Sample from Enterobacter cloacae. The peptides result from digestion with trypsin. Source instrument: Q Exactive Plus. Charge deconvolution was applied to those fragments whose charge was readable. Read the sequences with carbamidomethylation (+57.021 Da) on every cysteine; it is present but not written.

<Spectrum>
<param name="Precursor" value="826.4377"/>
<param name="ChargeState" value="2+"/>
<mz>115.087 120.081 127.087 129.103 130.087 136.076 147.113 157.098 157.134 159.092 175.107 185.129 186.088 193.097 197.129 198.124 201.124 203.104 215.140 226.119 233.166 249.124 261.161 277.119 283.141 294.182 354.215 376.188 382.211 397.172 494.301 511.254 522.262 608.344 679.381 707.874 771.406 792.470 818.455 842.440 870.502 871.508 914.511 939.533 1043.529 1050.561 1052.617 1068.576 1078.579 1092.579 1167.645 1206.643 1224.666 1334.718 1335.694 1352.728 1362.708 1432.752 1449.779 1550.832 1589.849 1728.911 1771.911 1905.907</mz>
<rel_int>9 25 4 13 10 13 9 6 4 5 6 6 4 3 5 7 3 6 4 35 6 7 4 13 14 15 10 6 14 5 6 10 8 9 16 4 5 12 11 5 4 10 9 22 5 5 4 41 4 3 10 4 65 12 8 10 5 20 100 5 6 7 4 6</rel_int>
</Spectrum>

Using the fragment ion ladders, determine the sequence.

Precursor at m/z 826.4377 and 2+, hence neutral mass 1650.861 Da.

y-ion series, C-terminus onward, starting at 19.018 (water plus a proton):
y1 147.113: +128.095 = K
y2 294.182: +147.069 = F
y4 494.301: +200.119 = a gap that may be L/I + S, or T + V (this step gives no order)
y5 608.344: +114.043 = N
y6 679.381: +71.037 = A
y7 792.470: +113.089 = L/I
y8 939.533: +147.063 = F
y9 1068.576: +129.043 = E
y10 1167.645: +99.069 = V
y11 1224.666: +57.021 = G
y12 1352.728: +128.062 = Q
y13 1449.779: +97.051 = P
y14 1550.832: +101.053 = T
From the end of the y ladder to the whole peptide (MH+): 101.04 = T

Reading, N- to C-terminus: TTPQGVEFLAN<200.119>FK (unresolved stretches are given as masses). L = Leu or Ile.

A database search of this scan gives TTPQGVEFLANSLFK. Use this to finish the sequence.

SL weighs 200.116, for the gap of 200.119.
Total: 1650.862 Da calculated, 1650.861 Da from the precursor.

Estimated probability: 99%
Peak assignments: [(120.081, "imm. F"), (129.103, "y1-H2O"), (130.087, "y1-NH3"), (147.113, "y1"), (157.098, "int(GV)"), (157.134, "int(LA-CO)"), (175.107, "a2"), (185.129, "int(LA)"), (186.088, "int(QG)"), (198.124, "int(PQ-CO)"), (201.124, "int(SL)"), (203.104, "b2"), (226.119, "int(PQ)"), (233.166, "int(FL-CO)"), (249.124, "int(EF-CO)"), (261.161, "int(FL)"), (277.119, "int(EF)"), (283.141, "int(PQG)"), (294.182, "y2"), (376.188, "int(VEF)"), (382.211, "int(PQGV)"), (494.301, "y4"), (511.254, "int(PQGVE)"), (608.344, "y5"), (679.381, "y6"), (792.470, "y7"), (939.533, "y8"), (1050.561, "y9-H2O"), (1068.576, "y9"), (1167.645, "y10"), (1224.666, "y11"), (1334.718, "y12-H2O"), (1335.694, "y12-NH3"), (1352.728, "y12"), (1432.752, "y13-NH3"), (1449.779, "y13"), (1550.832, "y14")]